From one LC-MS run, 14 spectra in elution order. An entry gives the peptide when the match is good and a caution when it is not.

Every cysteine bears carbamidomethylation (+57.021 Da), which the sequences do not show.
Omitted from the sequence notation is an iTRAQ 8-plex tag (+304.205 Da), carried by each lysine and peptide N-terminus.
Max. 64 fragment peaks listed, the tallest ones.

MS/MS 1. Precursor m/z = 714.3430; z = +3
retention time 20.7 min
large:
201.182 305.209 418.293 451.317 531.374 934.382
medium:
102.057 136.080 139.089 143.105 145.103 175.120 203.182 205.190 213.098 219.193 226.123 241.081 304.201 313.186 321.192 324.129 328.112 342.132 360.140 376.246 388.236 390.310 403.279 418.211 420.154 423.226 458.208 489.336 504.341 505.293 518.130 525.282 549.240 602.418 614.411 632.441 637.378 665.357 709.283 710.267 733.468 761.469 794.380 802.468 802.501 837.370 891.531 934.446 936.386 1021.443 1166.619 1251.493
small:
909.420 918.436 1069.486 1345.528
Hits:
1. ILTEEETSPQCQMDR (confidence 99%)
Formula: C80[13C]7H145N24[15N]O33S2
Residues the ladder does not order: T3-E4, E6-S8, P9-Q10, Q12-D14
Fragment annotation:
- 175.120: y1
- 305.209: intact tag
- 360.140: internal TEE
- 418.293: b1
- 531.374: b2
- 549.240: y4
- 614.411: b3-18
- 709.283: y5
- 733.468: a4
- 761.469: b4
- 934.382: y7
- 1251.493: y10

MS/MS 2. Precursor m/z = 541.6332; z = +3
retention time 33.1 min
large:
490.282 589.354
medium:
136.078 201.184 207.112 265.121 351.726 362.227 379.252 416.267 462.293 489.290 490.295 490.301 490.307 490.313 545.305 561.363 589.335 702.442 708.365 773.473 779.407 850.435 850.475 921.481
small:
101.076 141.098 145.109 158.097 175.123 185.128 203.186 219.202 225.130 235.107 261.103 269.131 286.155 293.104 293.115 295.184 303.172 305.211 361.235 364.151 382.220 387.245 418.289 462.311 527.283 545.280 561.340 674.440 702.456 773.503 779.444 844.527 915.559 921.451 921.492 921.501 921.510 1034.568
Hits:
1. GQVLAAAYELQR (confidence 99%)
Formula: C65[13C]7H119N20[15N]O21
Residues the ladder does not order: Q11-R12
Fragment annotation:
- 136.078: Y immonium
- 185.128: internal LA
- 207.112: internal AY-28
- 235.107: internal AY
- 286.155: y2-17
- 293.115: internal YE
- 303.172: y2
- 305.211: intact tag
- 362.227: b1
- 364.151: internal AYE
- 416.267: y3
- 462.293: a2
- 490.295: b2
- 545.305: y4
- 561.363: a3
- 589.354: b3
- 702.442: b4
- 708.365: y5
- 773.473: b5
- 779.407: y6
- 844.527: b6
- 850.435: y7
- 915.559: b7
- 921.481: y8
- 1034.568: y9

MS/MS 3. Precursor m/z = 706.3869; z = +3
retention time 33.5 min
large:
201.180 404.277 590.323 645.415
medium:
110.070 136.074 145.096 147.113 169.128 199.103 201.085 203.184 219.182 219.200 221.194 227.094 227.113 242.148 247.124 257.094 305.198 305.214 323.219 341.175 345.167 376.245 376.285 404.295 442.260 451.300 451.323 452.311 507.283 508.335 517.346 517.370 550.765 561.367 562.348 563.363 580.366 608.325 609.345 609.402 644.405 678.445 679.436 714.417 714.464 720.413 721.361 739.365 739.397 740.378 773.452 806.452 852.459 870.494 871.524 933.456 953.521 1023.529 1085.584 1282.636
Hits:
1. AMTMPPVSQPEGSIVLR (confidence 90%)
Formula: C85[13C]7H157N24[15N]O27S2
Residues the ladder does not order: P5-V7, S8-Q9, G12-R17
Fragment annotation:
- 376.245: b1
- 507.283: b2
- 590.323: b3-18
- 608.325: b3
- 644.405: y6
- 721.361: b4-18
- 739.365: b4
- 773.452: y7
- 870.494: y8
- 1085.584: y10

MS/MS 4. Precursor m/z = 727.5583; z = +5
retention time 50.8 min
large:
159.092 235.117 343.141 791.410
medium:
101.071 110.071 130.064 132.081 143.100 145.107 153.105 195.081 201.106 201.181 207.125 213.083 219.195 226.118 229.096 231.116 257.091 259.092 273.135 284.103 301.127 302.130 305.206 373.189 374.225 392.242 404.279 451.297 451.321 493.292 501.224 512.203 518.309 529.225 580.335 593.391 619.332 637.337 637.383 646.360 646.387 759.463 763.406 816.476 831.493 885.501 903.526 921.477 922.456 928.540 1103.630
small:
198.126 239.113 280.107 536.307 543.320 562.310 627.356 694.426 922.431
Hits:
1. STSGPGMPMNWPQFEEWNPDLPHTAAK (confidence 90%)
Formula: C149[13C]14H241N41[15N]2O47S2
Residues the ladder does not order: P5-G6, P8-N18, P19-L21
Fragment annotation:
- 101.071: Q immonium
- 110.071: H immonium
- 159.092: W immonium
- 343.141: internal PMN
- 392.242: b1
- 451.321: y1
- 493.292: b2
- 562.310: b3-18
- 580.335: b3
- 593.391: y3
- 619.332: b4-18
- 627.356: y9(2+)
- 637.337: b4
- 694.426: y4
- 791.410: b6
- 831.493: y5
- 922.456: b7
- 928.540: y6

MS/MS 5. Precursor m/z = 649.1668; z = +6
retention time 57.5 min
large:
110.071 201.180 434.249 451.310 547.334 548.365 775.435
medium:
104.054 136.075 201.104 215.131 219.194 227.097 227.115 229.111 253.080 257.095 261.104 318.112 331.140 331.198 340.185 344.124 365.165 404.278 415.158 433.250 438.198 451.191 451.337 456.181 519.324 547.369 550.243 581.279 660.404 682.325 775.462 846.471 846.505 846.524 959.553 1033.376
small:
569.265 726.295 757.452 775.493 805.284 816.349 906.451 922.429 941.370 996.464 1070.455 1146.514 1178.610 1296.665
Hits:
1. ELLDALPMDAYTHGCILHPELTTDSMIPK (confidence 90%)
Formula: C158[13C]14H277N41[15N]2O52S3
Residues the ladder does not order: P7-C15, I16-I27
Fragment annotation:
- 104.054: M immonium
- 110.071: H immonium
- 136.075: Y immonium
- 227.097: internal PE
- 331.140: internal GCI
- 340.185: internal PEL
- 344.124: internal PMD
- 415.158: internal PMDA
- 434.249: b1
- 451.310: y1
- 547.334: b2
- 548.365: y2
- 660.404: b3
- 775.435: b4
- 775.462: y4-17
- 846.471: b5
- 959.553: b6
- 996.464: b15(2+)
- 1178.610: y8-18

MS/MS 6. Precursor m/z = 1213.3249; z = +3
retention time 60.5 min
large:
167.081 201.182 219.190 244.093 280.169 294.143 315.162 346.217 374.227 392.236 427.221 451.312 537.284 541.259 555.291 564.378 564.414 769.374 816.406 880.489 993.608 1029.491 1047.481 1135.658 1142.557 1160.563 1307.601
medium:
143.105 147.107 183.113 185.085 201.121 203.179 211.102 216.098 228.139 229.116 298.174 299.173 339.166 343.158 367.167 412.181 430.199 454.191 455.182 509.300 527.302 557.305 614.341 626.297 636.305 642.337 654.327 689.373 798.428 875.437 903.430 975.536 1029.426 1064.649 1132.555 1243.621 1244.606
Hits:
1. SYSSSSGSLM[+15.9949]PSLENLDLSQVAAISNDLK (confidence 90%)
Formula: C141[13C]14H257N39[15N]2O56S
Residues the ladder does not order: Y2-S3, G7-S8, P11-V21, A22-I24, S25-L28
Fragment annotation:
- 298.174: internal PSL
- 315.162: internal SQV
- 343.158: internal NLD
- 392.236: b1
- 451.312: y1
- 527.302: a2
- 541.259: internal PSLEN
- 614.341: a3
- 642.337: b3
- 816.406: b5
- 875.437: a6
- 880.489: y5
- 903.430: b6
- 1047.481: b8
- 1135.658: y8
- 1142.557: b9-18
- 1160.563: b9
- 1307.601: b10

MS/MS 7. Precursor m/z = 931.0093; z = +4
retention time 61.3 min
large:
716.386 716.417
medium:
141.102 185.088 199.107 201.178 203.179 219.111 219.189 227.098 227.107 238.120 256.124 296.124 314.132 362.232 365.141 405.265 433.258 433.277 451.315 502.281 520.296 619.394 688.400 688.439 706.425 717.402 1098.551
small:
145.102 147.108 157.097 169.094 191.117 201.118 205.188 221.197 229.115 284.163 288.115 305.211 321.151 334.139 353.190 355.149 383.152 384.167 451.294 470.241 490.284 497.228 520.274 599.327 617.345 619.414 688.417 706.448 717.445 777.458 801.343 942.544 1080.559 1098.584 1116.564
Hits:
1. GASPVPESSLTADLLSVDAFAAPSPASTASPAK (confidence 90%)
Formula: C150[13C]14H266N40[15N]2O55
Residues the ladder does not order: P6-S9, L10-T28, P31-A32
Fragment annotation:
- 288.115: internal TAD
- 296.124: internal PES-18
- 305.211: intact tag
- 314.132: internal PES
- 334.139: internal DAF
- 362.232: b1
- 433.277: b2
- 451.315: y1
- 502.281: b3-18
- 520.296: b3
- 617.345: b4
- 619.414: y3
- 688.439: y4-18
- 706.448: y4
- 716.417: b5
- 777.458: y5
- 1098.584: b9-18
- 1116.564: b9

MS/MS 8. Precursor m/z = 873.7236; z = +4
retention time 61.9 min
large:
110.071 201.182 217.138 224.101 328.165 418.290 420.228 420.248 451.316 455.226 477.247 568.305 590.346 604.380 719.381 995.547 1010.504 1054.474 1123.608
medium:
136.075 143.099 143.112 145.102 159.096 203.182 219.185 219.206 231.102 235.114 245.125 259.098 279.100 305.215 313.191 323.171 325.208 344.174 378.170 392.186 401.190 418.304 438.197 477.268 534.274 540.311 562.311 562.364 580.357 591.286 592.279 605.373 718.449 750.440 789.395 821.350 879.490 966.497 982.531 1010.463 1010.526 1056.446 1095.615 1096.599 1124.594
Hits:
1. DGIEPGHIPGSVNIPFTEFLTSEGLEK (confidence 90%)
Formula: C144[13C]14H247N37[15N]2O49
Residues the ladder does not order: P5-H7, P9-L25
Fragment annotation:
- 110.071: H immonium
- 305.215: intact tag
- 420.248: b1
- 451.316: y1
- 455.226: internal PGSVN
- 477.268: b2
- 562.311: b8(2+)
- 580.357: y2
- 590.346: b3
- 719.381: b4
- 982.531: a7
- 1010.526: b7
- 1095.615: a8
- 1123.608: b8

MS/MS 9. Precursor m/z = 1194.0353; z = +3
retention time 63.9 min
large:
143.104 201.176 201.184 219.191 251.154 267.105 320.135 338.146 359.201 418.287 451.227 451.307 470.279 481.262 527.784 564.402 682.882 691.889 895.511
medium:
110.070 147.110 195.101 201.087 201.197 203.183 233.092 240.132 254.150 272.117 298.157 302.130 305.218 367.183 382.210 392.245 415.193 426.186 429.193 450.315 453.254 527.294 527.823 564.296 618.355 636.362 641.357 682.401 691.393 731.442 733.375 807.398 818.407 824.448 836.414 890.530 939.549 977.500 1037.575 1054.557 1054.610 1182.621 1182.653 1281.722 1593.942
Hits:
1. SKDDQVTVIGAGVTLHEALAAAEMLK (confidence 90%)
Formula: C136[13C]21H267N40[15N]3O48S
Residues the ladder does not order: K2-D4, V8-A21, A22-M24, L25-K26
Fragment annotation:
- 110.070: H immonium
- 392.245: b1
- 564.402: y2
- 641.357: b6(2+)
- 682.882: b7-18(2+)
- 691.889: b7(2+)
- 895.511: y5
- 1037.575: b4-17
- 1054.610: b4
- 1182.653: b5
- 1281.722: b6

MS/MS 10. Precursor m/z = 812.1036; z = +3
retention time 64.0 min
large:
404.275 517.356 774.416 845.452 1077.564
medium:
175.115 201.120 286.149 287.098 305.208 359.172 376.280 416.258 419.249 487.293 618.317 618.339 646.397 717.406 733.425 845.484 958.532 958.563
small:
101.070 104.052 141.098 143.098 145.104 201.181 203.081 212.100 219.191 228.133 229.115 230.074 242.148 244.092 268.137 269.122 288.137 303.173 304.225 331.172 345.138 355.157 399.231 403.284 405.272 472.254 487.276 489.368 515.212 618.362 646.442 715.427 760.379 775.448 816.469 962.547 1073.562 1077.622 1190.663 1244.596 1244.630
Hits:
1. VIESTQDLGNDLAGVMALQR (confidence 99%)
Formula: C96[13C]7H176N29[15N]O35S
Residues the ladder does not order: T5-Q6, G9-N10
Fragment annotation:
- 101.070: Q immonium
- 104.052: M immonium
- 175.115: y1
- 201.120: internal DL-28
- 203.081: internal MA
- 228.133: internal AGV
- 229.115: internal DL
- 230.074: internal ND
- 242.148: internal LQ
- 244.092: internal QD
- 286.149: y2-17
- 287.098: internal GND
- 288.137: internal GVM
- 303.173: y2
- 305.208: intact tag
- 345.138: internal TQD
- 359.172: internal AGVM
- 376.280: a1
- 399.231: y3-17
- 404.275: b1
- 416.258: y3
- 487.293: y4
- 489.368: a2
- 517.356: b2
- 618.339: y5
- 646.397: b3
- 715.427: b4-18
- 717.406: y6
- 733.425: b4
- 774.416: y7
- 816.469: b5-18
- 845.452: y8
- 958.563: y9
- 962.547: b6
- 1073.562: y10
- 1077.564: b7
- 1190.663: b8
- 1244.630: y12

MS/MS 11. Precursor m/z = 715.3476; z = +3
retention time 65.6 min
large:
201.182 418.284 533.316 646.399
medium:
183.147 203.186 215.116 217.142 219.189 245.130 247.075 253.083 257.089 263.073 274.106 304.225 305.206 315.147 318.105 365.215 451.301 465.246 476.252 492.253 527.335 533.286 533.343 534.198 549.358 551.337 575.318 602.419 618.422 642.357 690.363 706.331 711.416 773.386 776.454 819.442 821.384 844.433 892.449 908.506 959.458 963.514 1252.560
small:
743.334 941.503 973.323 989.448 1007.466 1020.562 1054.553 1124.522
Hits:
1. LDLM[+15.9949]DAGTDAMDVLMGR (confidence 70%)
2. LDLMDAGTDAM[+15.9949]DVLMGR (confidence 15%)
The peaks do not settle the modification site.
Fragment annotation under the best match:
- 215.116: y2-17
- 274.106: internal GTD
- 533.316: b2
- 618.422: a3
- 646.399: b3
- 690.363: y6
- 892.449: y8
- 989.448: y9-18
- 1007.466: y9

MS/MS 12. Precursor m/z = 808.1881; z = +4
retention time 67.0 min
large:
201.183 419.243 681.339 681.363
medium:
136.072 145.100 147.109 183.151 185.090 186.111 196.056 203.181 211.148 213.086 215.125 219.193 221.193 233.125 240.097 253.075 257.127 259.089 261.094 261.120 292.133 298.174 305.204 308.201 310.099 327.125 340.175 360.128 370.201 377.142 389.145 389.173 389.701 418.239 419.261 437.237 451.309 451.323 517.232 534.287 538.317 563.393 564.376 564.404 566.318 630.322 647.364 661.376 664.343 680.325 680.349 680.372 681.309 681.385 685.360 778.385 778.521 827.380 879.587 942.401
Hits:
1. NFDPPIEEFNDPYQQLVTTLIK (confidence 90%)
Formula: C135[13C]14H229N33[15N]2O44
Residues the ladder does not order: P4-V17, T19-L20
Fragment annotation:
- 419.261: b1
- 451.323: y1
- 564.404: y2
- 566.318: b2
- 681.339: b3
- 778.521: y4
- 879.587: y5

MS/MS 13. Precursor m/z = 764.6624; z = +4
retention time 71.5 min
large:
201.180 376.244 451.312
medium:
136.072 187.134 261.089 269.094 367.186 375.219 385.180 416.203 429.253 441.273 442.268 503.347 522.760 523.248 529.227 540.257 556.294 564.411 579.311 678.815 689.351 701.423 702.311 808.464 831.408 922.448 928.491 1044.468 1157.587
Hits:
1. HMEEVNLTDFPAFSIIVDELK (confidence 90%)
Formula: C125[13C]14H219N31[15N]2O41S
Residues the ladder does not order: M2-E4, V5-N6, T8-V17, D18-E19
Fragment annotation:
- 416.203: b4(2+)
- 441.273: internal IIVD
- 442.268: b1
- 451.312: y1
- 522.760: b6(2+)
- 564.411: y2
- 579.311: b7(2+)
- 678.815: b9-17(2+)
- 808.464: y4
- 831.408: b4
- 1157.587: b7

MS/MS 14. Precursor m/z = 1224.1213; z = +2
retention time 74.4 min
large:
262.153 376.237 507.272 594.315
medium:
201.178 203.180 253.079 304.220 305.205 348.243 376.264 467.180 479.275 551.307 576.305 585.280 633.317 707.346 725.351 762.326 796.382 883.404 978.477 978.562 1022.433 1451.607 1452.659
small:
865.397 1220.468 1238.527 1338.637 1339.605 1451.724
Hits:
1. AMSMASILTNTMEELEESR (confidence 90%)
Formula: C93[13C]7H171N26[15N]O37S3
Residues the ladder does not order: A1-S3, I7-T11, M12-E14, L15-E17, S18-R19
Fragment annotation:
- 262.153: y2
- 576.305: b3-18
- 594.315: b3
- 633.317: y5
- 707.346: b4-18
- 725.351: b4
- 796.382: b5
- 865.397: b6-18
- 883.404: b6
- 978.477: b7-18
- 1022.433: y8

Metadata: The specimen is from Rattus norvegicus. The study looks for brain proteins altered in sepsis-associated encephalopathy in a rat model. Rats got cecal ligation and puncture (CLP) or sham surgery, whole brains were taken 24 h later, and pooled brain lysates from both groups were compared by isobaric-labelled quantitative proteomics. Conditions of this sample: strain: Sprague-Dawley; material: whole brain tissue; time: 24 h after surgery; mixed groups: cecal ligation and puncture sepsis and sham surgery. The peptides result from digestion with trypsin. The mass spectrometer used for acquisition was TripleTOF 5600.